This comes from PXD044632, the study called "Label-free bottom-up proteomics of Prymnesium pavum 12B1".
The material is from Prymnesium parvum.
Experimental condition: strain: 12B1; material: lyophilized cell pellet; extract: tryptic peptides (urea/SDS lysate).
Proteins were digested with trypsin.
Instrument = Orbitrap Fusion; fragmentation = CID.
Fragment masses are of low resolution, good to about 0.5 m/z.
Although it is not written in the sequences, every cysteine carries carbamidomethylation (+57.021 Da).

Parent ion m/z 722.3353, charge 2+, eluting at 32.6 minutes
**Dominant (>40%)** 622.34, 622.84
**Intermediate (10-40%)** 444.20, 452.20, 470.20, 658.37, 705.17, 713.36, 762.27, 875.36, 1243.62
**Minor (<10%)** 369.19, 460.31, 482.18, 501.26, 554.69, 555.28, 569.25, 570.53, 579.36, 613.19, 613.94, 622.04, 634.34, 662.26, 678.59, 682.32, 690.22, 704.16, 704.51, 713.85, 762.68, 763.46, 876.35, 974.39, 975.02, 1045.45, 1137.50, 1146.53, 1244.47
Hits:
1. AEPTAVITCGHCK (prob. 99%)
Elemental formula: C59H98N18O20S2 | Precursor error: -5.9 ppm | Share of listed intensity explained: 57% | Bond coverage: 9 of 12 | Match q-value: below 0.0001 | Organism: Prymnesium parvum | Measured neutral mass: 1442.656 Da
Assigned peaks:
ion	m/z
y11^2	622.34
y7	875.36
y6	762.27
y11	1243.62
b5	470.20
p-18^2	713.36
y3	444.20
b5-18	452.20
y7 13C	876.35
b6	569.25
y8	974.39
y9	1045.45
b11	1137.50
y4	501.26
b7	682.32
y10	1146.53
y11 13C	1244.47